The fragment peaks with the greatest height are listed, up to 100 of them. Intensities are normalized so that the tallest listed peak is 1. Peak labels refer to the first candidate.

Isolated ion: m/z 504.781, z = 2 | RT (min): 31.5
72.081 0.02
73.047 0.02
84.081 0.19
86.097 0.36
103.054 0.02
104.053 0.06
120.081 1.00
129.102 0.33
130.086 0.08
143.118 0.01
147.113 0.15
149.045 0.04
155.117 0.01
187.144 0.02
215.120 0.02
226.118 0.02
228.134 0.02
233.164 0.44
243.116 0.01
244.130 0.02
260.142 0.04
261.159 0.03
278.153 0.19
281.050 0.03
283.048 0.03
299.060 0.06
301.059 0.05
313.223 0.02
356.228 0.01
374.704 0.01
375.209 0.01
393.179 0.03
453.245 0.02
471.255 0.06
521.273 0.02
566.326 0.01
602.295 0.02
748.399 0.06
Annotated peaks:
mz,ion
147.113,y1
278.153,y2
393.179,y3
521.273,y4
748.399,y7
374.704,y7++
261.159,b2
129.102,y1-H2O
130.086,y1-NH3
260.142,y2-H2O
233.164,a2
228.134,internal LGG
244.130,internal KD
356.228,internal GGIK
84.081,Imm-K-NH3
86.097,Imm-L/I
104.053,Imm-M
120.081,Imm-F
Call: FLGGIKDMK
Conf.: very high, 99%
Next best: none in contention
Mods: none; Calculated mass: 1007.5474 Da; Matched intensity: 86%; Protein match: Small ribosomal subunit protein uS2 (rpsB, A0A0B6ARJ5); Precursor neutral mass: 1007.547 Da; Residues whose order the peaks leave open: F1-L2, G3-I5

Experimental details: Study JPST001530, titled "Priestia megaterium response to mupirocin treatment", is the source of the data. Organism of origin: Priestia megaterium NBRC 15308 = ATCC 14581. Proteolysis: trypsin. The instrument was Q Exactive.